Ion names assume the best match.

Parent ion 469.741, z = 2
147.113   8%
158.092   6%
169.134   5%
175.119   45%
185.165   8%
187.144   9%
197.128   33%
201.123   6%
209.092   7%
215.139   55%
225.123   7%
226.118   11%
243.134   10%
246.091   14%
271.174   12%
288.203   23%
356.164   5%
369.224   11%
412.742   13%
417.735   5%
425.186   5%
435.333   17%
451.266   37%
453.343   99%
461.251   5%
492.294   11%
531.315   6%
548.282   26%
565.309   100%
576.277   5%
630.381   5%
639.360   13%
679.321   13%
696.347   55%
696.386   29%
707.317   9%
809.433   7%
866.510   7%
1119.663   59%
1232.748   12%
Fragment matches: 175.12 = y1, 288.20 = y2, 451.27 = y3, 565.31 = y4, 696.35 = y5, 809.43 = y6, 243.13 = b2, 158.09 = y1-NH3, 271.17 = y2-NH3, 548.28 = y4-NH3, 679.32 = y5-NH3, 225.12 = b2-H2O, 356.16 = b3-H2O, 215.14 = a2, 246.09 = int. MN
Sequence: ELMNYLR (confidence 0.99)
Molecular formula: C41H67N11O12S
Intensity explained: 51%
Bond coverage: 6 of 6
Protein match: Condensin-2 complex subunit D3 (Ncapd3, Q6ZQK0)
Observed mass: 937.467 Da
Residues whose order the peaks leave open: none

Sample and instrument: Sample origin: Mus musculus. Sample conditions: material: RNA pull-down eluate from differentiated neuronal cell lysate; extract: desthiobiotinylated RNA affinity purification. The enzyme used for digestion was trypsin. The instrument in this experiment was Q Exactive HF. Fragment peaks have been charge-reduced to 1+ wherever their charge could be determined.